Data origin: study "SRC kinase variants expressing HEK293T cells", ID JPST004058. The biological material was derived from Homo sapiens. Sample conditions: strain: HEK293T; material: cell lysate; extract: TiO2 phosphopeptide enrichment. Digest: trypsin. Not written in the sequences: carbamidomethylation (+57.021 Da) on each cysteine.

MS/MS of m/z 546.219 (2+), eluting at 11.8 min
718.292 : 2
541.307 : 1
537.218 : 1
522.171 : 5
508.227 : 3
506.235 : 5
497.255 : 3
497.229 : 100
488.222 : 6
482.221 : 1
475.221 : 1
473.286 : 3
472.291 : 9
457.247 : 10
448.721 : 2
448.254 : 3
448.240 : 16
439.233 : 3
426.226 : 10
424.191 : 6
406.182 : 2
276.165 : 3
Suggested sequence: RS[Phospho]ES[Phospho]LSPR
ID confidence: favoured, 80%
Also possible: RS[Phospho]ESLS[Phospho]PR [outside chance, 10%]
Source protein: Protein SCAF11 (SCAF11, Q99590) | Position in protein: 877-884
Marked peaks, taking the likeliest candidate:
472.29 → y4
497.23 → prec-H3PO4^2
522.17 → b4-H3PO4
537.22 → prec-H2O^2
541.31 → y5-H3PO4